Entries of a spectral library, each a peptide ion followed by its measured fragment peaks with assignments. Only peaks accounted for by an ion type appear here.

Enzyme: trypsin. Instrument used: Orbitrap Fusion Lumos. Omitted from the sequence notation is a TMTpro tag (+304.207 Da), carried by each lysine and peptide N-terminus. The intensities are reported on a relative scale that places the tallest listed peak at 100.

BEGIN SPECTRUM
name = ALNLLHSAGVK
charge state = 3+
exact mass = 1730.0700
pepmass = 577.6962
m/z	Height	assignment
110.07	62	imm. H
207.09	2	int. HS-H2O
225.10	12	int. HS
228.13	2	int. LN
251.15	4	int. LH
296.13	2	int. HSA
305.21	7	intact tag
341.22	2	int. LNL
348.26	3	a1
353.16	3	int. HSAG
376.25	18	b1
442.77	16	y6-H2O^2
451.32	49	y1
451.77	18	y6^2
483.81	21	b6^2
489.34	17	b2
518.32	16	b7-H2O^2
527.32	14	b7^2
550.39	12	y2
553.83	8	b8-H2O^2
575.38	5	a3
591.35	11	b9^2
603.38	93	b3
607.41	45	y3
678.45	41	y4
688.47	17	a4
716.46	100	b4
765.48	57	y5
801.55	10	a5
812.52	3	b5-NH3
829.55	79	b5
884.53	3	y6-H2O
902.54	20	y6
966.61	3	b6
1015.62	4	y7
1181.70	1	b9
END SPECTRUM
How sure: 0.99

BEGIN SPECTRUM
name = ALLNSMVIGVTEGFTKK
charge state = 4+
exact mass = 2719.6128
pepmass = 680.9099
m/z	Height	assignment
231.10	15	int. TE
288.12	9	int. TEG
305.21	21	intact tag
451.32	67	y1
489.33	44	b2
492.84	29	y3^2
566.37	22	y4^2
594.88	77	y5^2
602.42	56	b3
659.40	29	y6^2
709.93	69	y7^2
716.46	30	b4
785.48	53	b5-H2O
787.97	93	y9^2
803.49	100	b5
844.51	20	y10^2
845.01	28	y10^2 M+1
916.52	11	b6-H2O
934.53	59	b6
1033.60	43	b7
END SPECTRUM
How sure: 0.99